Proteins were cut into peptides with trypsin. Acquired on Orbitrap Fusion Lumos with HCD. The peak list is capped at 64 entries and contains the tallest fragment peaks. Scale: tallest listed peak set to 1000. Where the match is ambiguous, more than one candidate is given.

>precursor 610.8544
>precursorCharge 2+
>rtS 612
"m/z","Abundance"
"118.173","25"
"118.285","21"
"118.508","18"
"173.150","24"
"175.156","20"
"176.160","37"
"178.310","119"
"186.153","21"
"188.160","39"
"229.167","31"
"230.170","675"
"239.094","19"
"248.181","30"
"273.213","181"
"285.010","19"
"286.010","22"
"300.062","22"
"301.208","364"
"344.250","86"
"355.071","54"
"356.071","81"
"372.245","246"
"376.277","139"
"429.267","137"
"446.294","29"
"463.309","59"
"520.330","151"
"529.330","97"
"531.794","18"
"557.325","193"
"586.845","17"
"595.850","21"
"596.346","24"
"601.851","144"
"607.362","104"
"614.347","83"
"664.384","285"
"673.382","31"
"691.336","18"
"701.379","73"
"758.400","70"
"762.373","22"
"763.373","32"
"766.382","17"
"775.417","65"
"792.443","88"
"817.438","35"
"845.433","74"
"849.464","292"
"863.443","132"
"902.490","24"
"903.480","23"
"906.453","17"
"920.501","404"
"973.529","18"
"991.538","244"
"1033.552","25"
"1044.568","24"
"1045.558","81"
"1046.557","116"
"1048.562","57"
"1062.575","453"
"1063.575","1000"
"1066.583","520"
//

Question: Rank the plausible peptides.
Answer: [TMT6plex]-AAGQGSGSK[TMT6plex]
Match probability: 99%

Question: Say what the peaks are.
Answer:
230.170 → cleaved tag
920.501 → y8
301.208 → b1
849.464 → y7
664.384 → y5
372.245 → b2
557.325 → b4
273.213 → a1
520.330 → y3
601.851 → prec-H2O 2+
376.277 → y1
429.267 → b3
607.362 → y4
529.330 → a4
792.443 → y6
344.250 → a2
614.347 → b5
845.433 → b8
701.379 → b6
758.400 → b7
775.417 → y6-NH3
463.309 → y2
817.438 → a8
673.382 → a6
902.490 → y8-H2O
903.480 → y8-NH3

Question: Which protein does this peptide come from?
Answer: phosphoglucomutase (alpha-D-glucose-1,6-bisphosphate-dependent) (At5g17530, A0A1P8BGI7), residues 480 to 488 (shared; other genes: 5).

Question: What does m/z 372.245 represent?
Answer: m/z 372.245 is assigned as b2, that is, the first 2 residues (AA), charge 1+.

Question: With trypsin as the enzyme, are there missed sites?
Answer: Zero.

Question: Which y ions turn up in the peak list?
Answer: y1, y2, y3, y4, y5, y6, y7 and y8.